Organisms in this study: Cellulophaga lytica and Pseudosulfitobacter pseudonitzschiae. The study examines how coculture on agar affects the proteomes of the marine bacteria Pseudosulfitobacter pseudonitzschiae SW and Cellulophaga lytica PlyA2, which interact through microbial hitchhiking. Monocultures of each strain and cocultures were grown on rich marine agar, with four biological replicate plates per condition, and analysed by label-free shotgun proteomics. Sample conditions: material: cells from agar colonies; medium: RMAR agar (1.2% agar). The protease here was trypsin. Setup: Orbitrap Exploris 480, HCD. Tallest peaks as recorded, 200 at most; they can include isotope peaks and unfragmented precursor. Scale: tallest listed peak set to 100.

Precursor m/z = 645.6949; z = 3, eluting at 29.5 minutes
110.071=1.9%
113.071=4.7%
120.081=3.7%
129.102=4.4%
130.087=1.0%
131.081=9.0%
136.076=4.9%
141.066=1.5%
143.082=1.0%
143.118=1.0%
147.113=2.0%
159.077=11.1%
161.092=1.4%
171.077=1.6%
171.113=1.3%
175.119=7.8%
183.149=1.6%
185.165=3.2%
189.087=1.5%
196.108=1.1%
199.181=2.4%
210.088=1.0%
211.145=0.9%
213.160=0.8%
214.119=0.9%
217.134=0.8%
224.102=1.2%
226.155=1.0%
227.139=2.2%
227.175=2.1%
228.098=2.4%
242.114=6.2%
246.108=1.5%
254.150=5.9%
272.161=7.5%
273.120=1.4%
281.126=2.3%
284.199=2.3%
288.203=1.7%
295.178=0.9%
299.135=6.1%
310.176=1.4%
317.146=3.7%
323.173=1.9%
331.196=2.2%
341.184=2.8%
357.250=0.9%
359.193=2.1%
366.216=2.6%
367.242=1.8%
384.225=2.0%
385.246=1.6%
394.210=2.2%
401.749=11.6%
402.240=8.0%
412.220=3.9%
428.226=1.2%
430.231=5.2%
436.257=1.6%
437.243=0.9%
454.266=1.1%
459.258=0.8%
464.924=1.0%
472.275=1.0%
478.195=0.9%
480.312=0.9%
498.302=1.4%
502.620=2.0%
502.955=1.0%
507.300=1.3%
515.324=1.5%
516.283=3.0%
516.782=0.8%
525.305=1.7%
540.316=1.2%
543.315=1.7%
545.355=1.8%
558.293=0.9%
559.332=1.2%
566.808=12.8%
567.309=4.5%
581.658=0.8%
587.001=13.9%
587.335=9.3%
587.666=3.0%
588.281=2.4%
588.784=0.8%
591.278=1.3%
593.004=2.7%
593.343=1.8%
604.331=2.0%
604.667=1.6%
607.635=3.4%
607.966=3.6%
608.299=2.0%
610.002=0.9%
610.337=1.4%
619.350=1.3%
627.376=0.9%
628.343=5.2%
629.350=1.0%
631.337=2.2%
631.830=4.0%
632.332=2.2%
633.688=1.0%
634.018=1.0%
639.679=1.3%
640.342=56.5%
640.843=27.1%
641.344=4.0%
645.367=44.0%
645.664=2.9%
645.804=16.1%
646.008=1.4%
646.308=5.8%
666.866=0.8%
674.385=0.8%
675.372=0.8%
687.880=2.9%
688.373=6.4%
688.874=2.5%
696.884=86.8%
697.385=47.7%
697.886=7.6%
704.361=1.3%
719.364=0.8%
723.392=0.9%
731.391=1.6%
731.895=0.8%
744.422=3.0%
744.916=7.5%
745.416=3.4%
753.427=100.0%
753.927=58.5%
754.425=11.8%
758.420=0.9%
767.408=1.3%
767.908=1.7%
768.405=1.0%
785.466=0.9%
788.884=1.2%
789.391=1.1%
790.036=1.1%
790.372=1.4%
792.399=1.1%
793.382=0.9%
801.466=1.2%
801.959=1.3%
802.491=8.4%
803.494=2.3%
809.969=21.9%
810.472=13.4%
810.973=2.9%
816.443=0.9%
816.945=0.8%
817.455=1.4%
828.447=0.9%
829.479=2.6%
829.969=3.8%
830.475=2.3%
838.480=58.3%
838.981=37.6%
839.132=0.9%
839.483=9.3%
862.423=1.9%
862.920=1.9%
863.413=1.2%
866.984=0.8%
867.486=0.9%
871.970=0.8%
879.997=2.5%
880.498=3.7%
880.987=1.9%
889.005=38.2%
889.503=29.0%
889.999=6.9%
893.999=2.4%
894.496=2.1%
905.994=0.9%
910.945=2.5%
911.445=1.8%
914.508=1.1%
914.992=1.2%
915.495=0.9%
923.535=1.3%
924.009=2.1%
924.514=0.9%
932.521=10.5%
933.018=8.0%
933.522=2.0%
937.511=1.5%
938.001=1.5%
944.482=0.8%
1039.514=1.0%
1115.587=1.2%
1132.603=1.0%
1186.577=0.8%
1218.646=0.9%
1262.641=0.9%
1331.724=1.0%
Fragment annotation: 120.081 immonium F; 131.081 a2; 141.066 b2-H2O; 143.118 GL-CO internal; 159.077 b2; 161.092 ST-CO internal; 171.077 ST-H2O internal; 171.113 GL internal; 175.119 y1; 189.087 ST internal; 199.181 LL-CO internal; 227.175 LL internal; 228.098 STG-H2O internal; 242.114 b3-H2O; 246.108 STG internal; 254.150 TGL-H2O internal; 272.161 TGL internal; 284.199 GLL internal; 299.135 b4-H2O; 317.146 b4; 359.193 STGL internal; 385.246 TGLL internal; 401.749 y6^2+; 412.220 b5-H2O; 430.231 b5; 459.258 y7^2+; 472.275 KELT internal; 478.195 FTND internal; 516.283 y8^2+; 516.782 y8^2+ isotope; 525.305 b6-H2O; 543.315 b6; 545.355 y4; 558.293 y9-NH3^2+; 566.808 y9^2+; 567.309 y9^2+ isotope; 593.004 y15^3+; 593.343 y15^3+ isotope; 631.830 y10-NH3^2+; 632.332 y10-NH3^2+ isotope; 640.342 y10^2+; 640.843 y10^2+ isotope; 641.344 y10^2+ 2nd isotope; 687.880 y11-H2O^2+; 688.373 y11-NH3^2+; 688.874 y11-NH3^2+ isotope; 696.884 y11^2+; 697.385 y11^2+ isotope; 697.886 y11^2+ 2nd isotope; 744.422 y12-H2O^2+; 744.916 y12-NH3^2+; 745.416 y12-NH3^2+ isotope; 753.427 y12^2+; 753.927 y12^2+ isotope; 754.425 y12^2+ 2nd isotope; 802.491 y6; 803.494 y6 isotope; 809.969 y13^2+; 810.472 y13^2+ isotope; 810.973 y13^2+ 2nd isotope; 829.479 y14-H2O^2+; 829.969 y14-NH3^2+; 830.475 y14-NH3^2+ isotope; 838.480 y14^2+; 838.981 y14^2+ isotope; 839.483 y14^2+ 2nd isotope; 871.970 b16-H2O^2+; 879.997 y15-H2O^2+; 880.498 y15-NH3^2+; 880.987 b16^2+; 889.005 y15^2+; 889.503 y15^2+ isotope; 889.999 y15^2+ 2nd isotope; 924.009 y16-NH3^2+; 924.514 y16-NH3^2+ isotope; 932.521 y16^2+; 933.018 y16^2+ isotope; 933.522 y16^2+ 2nd isotope; 1132.603 y9; 1262.641 y10-NH3
Top candidate: ASTGLLLFTNDKELTRR [99%]
Modified residues: none
Calculated mass: 1934.0585 Da
Mass error: +2.2 ppm
Bond coverage: 13 of 16
From protein: RNA-binding S4 domain protein (Celly_0830, F0RCX5)
Position in protein: 146-162
Taxon: Cellulophaga lytica
Observed mass: 1934.063 Da
Residues the ladder does not order: K12-E13, L14-R16